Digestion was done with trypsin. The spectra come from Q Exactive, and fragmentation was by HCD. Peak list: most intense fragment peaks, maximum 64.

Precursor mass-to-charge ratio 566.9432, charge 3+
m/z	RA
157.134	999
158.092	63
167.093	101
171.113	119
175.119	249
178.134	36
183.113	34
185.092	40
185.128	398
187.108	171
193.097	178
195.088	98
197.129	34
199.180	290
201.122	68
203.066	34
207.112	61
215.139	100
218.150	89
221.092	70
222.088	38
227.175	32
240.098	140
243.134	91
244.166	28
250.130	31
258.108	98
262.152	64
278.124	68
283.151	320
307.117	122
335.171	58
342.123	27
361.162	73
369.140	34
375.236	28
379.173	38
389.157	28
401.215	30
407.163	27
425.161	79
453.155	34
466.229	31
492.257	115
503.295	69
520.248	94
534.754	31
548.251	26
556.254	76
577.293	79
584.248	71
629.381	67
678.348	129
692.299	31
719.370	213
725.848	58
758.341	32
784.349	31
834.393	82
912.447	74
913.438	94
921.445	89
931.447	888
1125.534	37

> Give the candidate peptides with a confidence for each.
- ALLEM[+15.9949]GHPDSEQISR 99%

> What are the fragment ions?
- y1, 175.119
- y2, 262.152
- y3, 375.236
- y4, 503.295
- y6, 719.370
- y7, 834.393
- y8, 931.447
- y8++, 466.229
- y9++, 534.754
- y10, 1125.534
- b2, 185.128
- y1-NH3, 158.092
- y8-H2O, 913.438
- y12-H2O++, 692.299
- a2, 157.134
- int GH-CO, 167.093
- int IS-H2O, 183.113
- int GH, 195.088
- int LL-CO, 199.180
- int IS, 201.122
- int DS, 203.066
- int LE-CO, 215.139
- int LL, 227.175
- int EQ-H2O, 240.098
- int LE, 243.134
- int EQ, 258.108
- int M[+15.9949]GH, 342.123
Apparently also in the isolation window: GYSFTTTAER, charge 2, m/z 566.77; its peaks: b2 221.092, y5 577.293, y6 678.348, b7 758.341, y8 912.447